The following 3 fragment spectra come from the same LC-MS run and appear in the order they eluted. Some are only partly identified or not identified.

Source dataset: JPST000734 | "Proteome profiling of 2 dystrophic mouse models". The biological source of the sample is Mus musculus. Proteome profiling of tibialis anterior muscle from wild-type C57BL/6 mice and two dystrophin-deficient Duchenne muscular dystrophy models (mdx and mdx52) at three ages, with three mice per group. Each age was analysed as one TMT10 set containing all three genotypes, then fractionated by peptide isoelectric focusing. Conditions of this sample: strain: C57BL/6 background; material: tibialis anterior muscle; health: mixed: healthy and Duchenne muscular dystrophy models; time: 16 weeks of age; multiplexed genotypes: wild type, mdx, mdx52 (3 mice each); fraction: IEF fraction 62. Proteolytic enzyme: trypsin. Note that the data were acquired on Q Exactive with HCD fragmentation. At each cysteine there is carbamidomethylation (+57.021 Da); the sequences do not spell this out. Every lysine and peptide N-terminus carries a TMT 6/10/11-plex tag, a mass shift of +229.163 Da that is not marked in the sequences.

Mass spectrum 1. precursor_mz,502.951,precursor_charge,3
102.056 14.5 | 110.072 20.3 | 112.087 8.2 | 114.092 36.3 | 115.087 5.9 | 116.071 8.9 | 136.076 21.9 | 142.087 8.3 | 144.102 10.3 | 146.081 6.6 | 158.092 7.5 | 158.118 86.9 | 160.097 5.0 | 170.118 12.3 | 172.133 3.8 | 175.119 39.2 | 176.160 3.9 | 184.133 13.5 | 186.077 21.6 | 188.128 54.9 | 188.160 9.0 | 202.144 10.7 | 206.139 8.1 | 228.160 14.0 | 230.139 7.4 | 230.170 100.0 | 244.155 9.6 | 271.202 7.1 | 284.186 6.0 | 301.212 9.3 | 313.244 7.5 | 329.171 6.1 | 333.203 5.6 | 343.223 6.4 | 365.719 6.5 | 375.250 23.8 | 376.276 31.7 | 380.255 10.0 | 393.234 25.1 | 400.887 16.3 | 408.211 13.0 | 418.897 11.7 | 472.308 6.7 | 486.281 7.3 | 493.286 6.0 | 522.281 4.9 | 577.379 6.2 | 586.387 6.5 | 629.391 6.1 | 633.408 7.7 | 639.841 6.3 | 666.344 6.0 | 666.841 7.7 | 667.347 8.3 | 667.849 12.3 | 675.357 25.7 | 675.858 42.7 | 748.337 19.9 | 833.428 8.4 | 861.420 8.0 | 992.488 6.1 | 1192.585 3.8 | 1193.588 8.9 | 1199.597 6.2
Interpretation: YED[Dehydrated]EINKR - highly likely; or YEDE[Dehydrated]INKR - less likely
Same sequence; the site is what is uncertain.
Precursor neutral mass: 1505.831 Da
Matched peaks (top candidate): tag ion at 230.170; y(1) at 175.119; b(1) at 393.234; imm. Y at 136.076; b(4) at 748.337; imm. E at 102.056; y(4) 2+ at 380.255; a(5) at 833.428; imm. R-NH3 at 112.087; b(5) at 861.420; y(1)-NH3 at 158.092; y(3)-NH3 at 629.391; y(6) 2+ at 493.286; b(2) at 522.281

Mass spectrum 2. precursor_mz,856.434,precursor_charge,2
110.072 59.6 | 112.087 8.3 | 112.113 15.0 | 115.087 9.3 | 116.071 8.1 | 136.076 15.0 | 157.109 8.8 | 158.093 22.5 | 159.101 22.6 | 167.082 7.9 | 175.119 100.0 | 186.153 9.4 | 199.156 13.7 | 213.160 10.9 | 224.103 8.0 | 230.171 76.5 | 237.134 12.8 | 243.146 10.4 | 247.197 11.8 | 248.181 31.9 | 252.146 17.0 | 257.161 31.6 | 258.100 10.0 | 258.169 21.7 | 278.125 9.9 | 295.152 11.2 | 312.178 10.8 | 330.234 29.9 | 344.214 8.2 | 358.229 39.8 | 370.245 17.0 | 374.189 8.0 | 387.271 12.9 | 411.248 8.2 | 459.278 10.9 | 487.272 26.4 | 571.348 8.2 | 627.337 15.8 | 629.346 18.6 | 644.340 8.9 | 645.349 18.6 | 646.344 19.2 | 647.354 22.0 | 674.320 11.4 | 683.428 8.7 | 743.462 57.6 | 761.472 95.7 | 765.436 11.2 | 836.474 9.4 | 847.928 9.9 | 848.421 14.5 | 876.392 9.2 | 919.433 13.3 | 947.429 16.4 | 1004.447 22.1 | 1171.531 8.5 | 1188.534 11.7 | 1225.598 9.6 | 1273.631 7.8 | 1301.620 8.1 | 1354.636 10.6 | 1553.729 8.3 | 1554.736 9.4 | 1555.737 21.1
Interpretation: QEYD[Dehydrated]EAGPSIVHR - highly likely
Precursor neutral mass: 1710.853 Da
Matched peaks: y(1) at 175.119; tag ion at 230.171; imm. H at 110.072; b(1) at 358.229; a(1) at 330.234; b(2) at 487.272; y(1)-NH3 at 158.093; b(7) at 1004.447; b(6) at 947.429; imm. Y at 136.076; a(6) at 919.433; b(9) at 1188.534; y(2)-NH3 at 295.152; y(7) at 765.436; a(2) at 459.278; y(2) at 312.178; y(12) at 1354.636; parent-NH3 2+ at 847.928; y(11) at 1225.598; y(8) at 836.474; b(5) at 876.392; y(1)-H2O at 157.109; imm. R-NH3 at 112.087; y(3) at 411.248; b(10) at 1301.620; a(10) at 1273.631

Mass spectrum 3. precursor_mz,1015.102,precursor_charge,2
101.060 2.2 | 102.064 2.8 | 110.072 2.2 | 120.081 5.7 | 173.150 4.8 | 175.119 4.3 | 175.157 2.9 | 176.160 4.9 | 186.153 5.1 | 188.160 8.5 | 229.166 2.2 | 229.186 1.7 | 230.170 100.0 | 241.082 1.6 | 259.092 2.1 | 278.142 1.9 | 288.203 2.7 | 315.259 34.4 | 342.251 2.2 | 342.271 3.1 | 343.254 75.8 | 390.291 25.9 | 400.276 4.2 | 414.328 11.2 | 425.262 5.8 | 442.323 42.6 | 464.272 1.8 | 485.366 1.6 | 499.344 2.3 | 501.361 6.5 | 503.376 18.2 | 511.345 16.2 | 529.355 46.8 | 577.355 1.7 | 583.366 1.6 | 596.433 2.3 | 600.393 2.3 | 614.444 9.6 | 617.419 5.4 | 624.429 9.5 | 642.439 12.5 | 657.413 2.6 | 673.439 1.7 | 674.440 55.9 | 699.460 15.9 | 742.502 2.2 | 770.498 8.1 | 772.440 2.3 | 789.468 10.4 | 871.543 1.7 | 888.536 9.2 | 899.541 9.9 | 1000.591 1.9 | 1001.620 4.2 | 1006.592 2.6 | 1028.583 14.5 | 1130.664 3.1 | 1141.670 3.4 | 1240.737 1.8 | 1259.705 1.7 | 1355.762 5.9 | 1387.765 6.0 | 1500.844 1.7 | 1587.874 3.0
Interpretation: no confident match
Precursor neutral mass: 2028.189 Da